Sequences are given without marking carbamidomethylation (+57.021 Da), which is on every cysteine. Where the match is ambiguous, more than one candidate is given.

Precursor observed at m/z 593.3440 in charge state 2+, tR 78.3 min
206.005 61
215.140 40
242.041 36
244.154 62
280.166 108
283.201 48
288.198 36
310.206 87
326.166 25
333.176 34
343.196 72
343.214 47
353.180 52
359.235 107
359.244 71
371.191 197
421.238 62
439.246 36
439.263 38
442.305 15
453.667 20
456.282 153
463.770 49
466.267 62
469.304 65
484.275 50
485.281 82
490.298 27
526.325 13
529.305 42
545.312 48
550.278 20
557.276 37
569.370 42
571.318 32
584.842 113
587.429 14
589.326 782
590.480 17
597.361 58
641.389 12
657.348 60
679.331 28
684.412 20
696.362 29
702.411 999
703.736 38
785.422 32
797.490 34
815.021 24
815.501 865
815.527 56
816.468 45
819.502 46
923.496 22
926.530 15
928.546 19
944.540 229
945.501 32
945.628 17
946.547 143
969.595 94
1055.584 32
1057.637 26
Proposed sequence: GALELITEALR
Probability: 99%
Also possible: none
Modifications: none
Molecular formula: C52H92N14O17
Calculated monoisotopic mass: 1184.6765 Da
Error: -2.6 ppm
Backbone bonds with an ion: 7 of 10
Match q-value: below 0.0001
Observed mass: 1184.673 Da
Residues the ladder does not order: G1-A2, T7-E8, L10-R11
Peaks accounted for: y6 = 702.411, y7 = 815.501, y5 = 589.326, y8 = 944.540, b4 = 371.191, a5 = 456.282, prec-NH3++ = 584.842, y6-NH3++ = 343.196, y3 = 359.244, LELI internal = 469.304, b5-H2O = 466.267, b6 = 597.361, b4-H2O = 353.180, b5 = 484.275, y8-H2O++ = 463.770, IT internal = 215.140, y2 = 288.198, y7-H2O = 797.490, y5-H2O = 571.318, y9 = 1057.637, y6-H2O = 684.412, y8-H2O = 926.530

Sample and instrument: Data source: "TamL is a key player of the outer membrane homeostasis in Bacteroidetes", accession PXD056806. Source species: Flavobacterium johnsoniae. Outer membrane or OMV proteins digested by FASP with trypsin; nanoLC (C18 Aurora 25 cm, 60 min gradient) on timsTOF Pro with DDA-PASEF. Experimental condition: medium: CYE medium. Proteolysis was carried out with trypsin. MS instrument: timsTOF Pro.